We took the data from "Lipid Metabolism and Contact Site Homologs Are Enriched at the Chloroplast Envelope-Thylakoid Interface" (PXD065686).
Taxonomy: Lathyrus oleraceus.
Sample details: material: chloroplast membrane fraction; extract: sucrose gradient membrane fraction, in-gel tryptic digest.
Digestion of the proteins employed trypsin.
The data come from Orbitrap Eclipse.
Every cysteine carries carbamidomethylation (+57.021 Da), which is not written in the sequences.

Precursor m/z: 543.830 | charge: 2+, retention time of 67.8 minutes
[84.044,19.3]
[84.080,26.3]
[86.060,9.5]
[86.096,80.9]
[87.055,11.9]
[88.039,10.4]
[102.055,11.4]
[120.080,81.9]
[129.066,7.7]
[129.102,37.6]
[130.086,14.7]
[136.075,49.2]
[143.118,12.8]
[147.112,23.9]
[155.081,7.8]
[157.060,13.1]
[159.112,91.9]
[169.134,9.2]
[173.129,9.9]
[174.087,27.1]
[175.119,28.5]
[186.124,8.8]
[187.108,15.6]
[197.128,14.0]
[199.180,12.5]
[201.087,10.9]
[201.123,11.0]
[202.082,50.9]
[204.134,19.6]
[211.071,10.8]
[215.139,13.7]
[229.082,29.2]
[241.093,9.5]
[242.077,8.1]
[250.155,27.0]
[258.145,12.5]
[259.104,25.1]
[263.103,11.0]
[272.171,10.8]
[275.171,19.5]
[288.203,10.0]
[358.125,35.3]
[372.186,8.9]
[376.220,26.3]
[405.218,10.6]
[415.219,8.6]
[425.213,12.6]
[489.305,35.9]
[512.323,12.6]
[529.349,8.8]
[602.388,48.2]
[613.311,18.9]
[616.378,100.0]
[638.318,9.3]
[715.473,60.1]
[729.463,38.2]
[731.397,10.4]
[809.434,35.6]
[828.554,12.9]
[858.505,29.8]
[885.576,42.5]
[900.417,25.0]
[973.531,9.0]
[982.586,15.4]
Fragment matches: 147.112: y1+, 204.134: y2+, 275.171: y3+, 376.220: y4+, 489.305: y5+, 602.388: y6+, 715.473: y7+, 828.554: y8+, 885.576: y9+, 202.082: b2+, 259.104: b3+, 372.186: b4+, 129.102: y1-H2O+, 130.086: y1-NH3+, 186.124: y2-H2O+, 187.108: y2-NH3+, 258.145: y3-NH3+, 241.093: b3-H2O+, 242.077: b3-NH3+, 87.055: a1+, 174.087: a2+, 84.080: Imm-K-NH3, 86.096: Imm-L/I
Candidate peptides:
* NSGLLILTAGK (99%)
Elemental formula: C48H87N13O15
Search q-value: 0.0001
Protein: acetylornithine transaminase (KIW84_034826, A0A9D5B529)
Position in protein: 422-432
Organism: Pisum sativum
Measured neutral mass: 1085.645 Da
Order not fixed by the main ion series: N1-S2